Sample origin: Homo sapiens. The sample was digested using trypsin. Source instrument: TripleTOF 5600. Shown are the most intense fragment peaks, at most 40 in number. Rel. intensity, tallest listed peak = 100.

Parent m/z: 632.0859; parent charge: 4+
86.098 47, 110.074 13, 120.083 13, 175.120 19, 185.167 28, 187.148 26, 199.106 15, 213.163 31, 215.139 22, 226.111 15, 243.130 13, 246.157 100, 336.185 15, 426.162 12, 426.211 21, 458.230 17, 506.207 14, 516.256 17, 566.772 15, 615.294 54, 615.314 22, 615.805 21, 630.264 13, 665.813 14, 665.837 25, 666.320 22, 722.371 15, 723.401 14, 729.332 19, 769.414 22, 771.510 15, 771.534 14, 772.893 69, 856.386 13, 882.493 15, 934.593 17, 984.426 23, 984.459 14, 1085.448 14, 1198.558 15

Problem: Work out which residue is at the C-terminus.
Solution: R = arginine.

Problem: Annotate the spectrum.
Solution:
| m/z | ion |
|---|---|
| 246.157 | y2 |
| 772.893 | y15²⁺ |
| 615.294 | y12²⁺ |
| 86.098 | imm L/I |
| 213.163 | b2 |
| 185.167 | a2 |
| 215.139 | TI internal |
| 666.320 | y13²⁺ M+1 |
| 769.414 | b8 |
| 426.211 | DGRP internal |
| 175.120 | y1 |
| 458.230 | y4 |
| 516.256 | y10²⁺ |
| 722.371 | y14²⁺ |
| 882.493 | b9 |
| 566.772 | y11²⁺ |
| 336.185 | y6²⁺ |
| 665.813 | y13²⁺ |
| 856.386 | y8-NH3 |

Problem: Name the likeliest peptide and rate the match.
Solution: VLLEAGEGLVTITPTTGSDGRPDAR
Conf.: 99%
Other contenders: none found

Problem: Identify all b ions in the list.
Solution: b2, b8 and b9.

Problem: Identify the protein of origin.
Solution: Dipeptidyl peptidase 3 (DPP3, Q9NY33), residues 578 to 602.

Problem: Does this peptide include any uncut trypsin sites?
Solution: Zero.